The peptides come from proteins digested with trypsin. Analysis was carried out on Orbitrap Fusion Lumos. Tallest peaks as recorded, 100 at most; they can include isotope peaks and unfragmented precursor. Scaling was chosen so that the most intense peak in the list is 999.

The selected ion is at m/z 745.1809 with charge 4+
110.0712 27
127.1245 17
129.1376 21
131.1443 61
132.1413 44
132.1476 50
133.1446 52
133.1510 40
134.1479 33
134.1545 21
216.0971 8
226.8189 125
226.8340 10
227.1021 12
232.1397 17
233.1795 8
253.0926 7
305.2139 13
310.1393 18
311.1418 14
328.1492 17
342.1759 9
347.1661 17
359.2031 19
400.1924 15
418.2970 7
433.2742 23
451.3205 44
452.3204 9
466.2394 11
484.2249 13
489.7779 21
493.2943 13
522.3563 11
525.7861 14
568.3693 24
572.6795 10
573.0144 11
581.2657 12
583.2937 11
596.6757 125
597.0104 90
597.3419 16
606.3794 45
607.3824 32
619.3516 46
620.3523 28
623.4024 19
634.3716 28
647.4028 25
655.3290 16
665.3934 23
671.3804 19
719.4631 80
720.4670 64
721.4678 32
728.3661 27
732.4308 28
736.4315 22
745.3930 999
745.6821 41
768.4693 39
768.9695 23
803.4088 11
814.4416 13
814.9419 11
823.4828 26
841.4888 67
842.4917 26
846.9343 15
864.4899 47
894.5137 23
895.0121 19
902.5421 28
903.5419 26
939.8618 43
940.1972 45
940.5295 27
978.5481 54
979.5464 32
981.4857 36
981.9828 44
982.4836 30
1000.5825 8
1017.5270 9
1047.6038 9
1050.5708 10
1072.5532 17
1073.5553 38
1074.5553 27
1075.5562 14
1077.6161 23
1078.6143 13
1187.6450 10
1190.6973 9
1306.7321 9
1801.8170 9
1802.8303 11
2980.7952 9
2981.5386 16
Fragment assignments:
359.2031: y3 +PSR
671.3804: y6 +QAL
841.4888: y8 +GL
978.5481: y9 +H
489.7779: y9^2+
1077.6161: y10 +V
1190.6973: y11 +I
418.2970: b1 +(tmtpro)-L
568.3693: b5^2+
647.4028: b7^2+ +AS
768.4693: b9^2+ +IE
894.5137: b11^2+ +HD
596.6757: b11^3+
634.3716: b12^3+ +I
1000.5825: b13^2+ +V
342.1759: y3-17
823.4828: y8-18
110.0712: Imm-H
305.2139: cleaved tag
127.1245: reporter ion
129.1376: reporter ion
131.1443: reporter ion
132.1413: reporter ion
132.1476: reporter ion
133.1446: reporter ion
133.1510: reporter ion
134.1479: reporter ion
134.1545: reporter ion
597.0104: b11^3+ iso1
597.3419: b11^3+ iso2
768.9695: b9^2+ iso1
842.4917: y8 iso1
895.0121: b11^2+ iso1
979.5464: y9 iso1
1078.6143: y10 iso1
Proposed peptide: (tmtpro)-LK(tmtpro)GLDASIEHDIVHGLQALPSR
Match confidence: 99%
Modified residues: a TMTpro tag on the N-terminus and a TMTpro tag on K2 | Molecular formula: C120[13C]14H223N33[15N]4O38 | Monoisotopic mass: 2976.7006 Da | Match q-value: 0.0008 | Measured neutral mass: 2976.694 Da | Order not fixed by the main ion series: K2-D5, A6-S7, I8-E9, H10-D11, G15-L16, Q17-L19, P20-R22